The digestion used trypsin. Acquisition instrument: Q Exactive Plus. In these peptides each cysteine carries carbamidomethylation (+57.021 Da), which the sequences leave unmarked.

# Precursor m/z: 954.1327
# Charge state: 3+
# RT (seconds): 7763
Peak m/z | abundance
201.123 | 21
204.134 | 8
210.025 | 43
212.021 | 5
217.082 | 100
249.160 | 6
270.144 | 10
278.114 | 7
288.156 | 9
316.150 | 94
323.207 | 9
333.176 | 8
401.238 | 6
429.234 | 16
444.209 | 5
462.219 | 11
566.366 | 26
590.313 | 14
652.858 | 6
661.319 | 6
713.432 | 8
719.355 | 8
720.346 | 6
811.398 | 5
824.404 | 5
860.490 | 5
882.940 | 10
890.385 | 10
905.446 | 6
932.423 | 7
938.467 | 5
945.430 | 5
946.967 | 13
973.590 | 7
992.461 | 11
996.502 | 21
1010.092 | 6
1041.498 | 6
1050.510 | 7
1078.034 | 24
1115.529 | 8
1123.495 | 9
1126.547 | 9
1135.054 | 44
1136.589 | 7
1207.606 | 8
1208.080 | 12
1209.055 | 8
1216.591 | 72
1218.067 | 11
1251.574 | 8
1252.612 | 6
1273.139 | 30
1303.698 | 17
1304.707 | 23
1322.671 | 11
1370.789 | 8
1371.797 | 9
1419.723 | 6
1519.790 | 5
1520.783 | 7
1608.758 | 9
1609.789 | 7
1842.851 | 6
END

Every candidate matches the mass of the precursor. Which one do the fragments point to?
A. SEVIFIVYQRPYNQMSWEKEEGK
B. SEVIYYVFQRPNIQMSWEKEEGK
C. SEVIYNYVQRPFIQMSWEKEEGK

Best fit: C
Matched b and y ion counts: 15 for A, 16 for B and 19 for C.

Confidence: 90%
Identified fragments: y2 at 204.134, b2 at 217.082, internal-YN at 278.114, a3 at 288.156, b3 at 316.150, y3 at 333.176, a4 at 401.238, b4 at 429.234, y4-H2O at 444.209, y4 at 462.219, y5 at 590.313, y6 at 719.355, y14++ at 882.940, y15++ at 946.967, y8 at 992.461, y16++ at 996.502, y17++ at 1078.034, y18-NH3++ at 1126.547, y18++ at 1135.054, y19-NH3++ at 1208.080, y19++ at 1216.591, y10 at 1251.574, y20++ at 1273.139, y21++ at 1322.671, y13 at 1608.758